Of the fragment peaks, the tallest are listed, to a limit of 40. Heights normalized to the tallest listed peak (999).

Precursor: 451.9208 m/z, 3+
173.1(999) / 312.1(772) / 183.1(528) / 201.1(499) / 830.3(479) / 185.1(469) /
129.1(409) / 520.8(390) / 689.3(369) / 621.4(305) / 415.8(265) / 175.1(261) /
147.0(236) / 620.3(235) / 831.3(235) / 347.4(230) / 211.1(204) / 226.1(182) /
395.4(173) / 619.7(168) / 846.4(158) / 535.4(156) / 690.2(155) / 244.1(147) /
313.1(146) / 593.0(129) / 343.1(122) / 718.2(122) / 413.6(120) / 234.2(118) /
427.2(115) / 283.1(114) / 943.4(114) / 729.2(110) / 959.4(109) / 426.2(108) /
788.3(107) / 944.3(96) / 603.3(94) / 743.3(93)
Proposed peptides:
- SLLPISTSKDHR, firm, 99%
Modifications: none
Elemental formula: C58H100N18O19
Precursor error: -0.5 ppm
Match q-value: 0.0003
Neutral mass: 1352.741 Da
Interpreted peaks:
a_2: 173.1
y_1: 175.1
b_2-H2O: 183.1
b_2: 201.1
y_2: 312.1
y_7(2+): 415.8
y_3: 427.2
y_9(2+): 520.8
y_6: 743.3
y_7: 830.3
y_7 M+1: 831.3
y_8: 943.4

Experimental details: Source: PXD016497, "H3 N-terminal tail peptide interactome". Biological source: Xenopus laevis. Streptavidin beads carrying biotinylated H3.3 tail peptides incubated with interphase or mitotic egg extracts, washed, on-bead trypsin/LysC digestion, C18 StageTip desalting; RSLCnano nanoLC coupled to an Orbitrap Fusion Tribrid; Sequest HF search (Proteome Discoverer). Experimental condition: material: egg extract; extract: biotinylated H3.3 N-terminal tail peptide pull-down, streptavidin beads. Protein cleavage by trypsin. Fragmentation: HCD. MS2 resolution: low (0.5 m/z tolerance).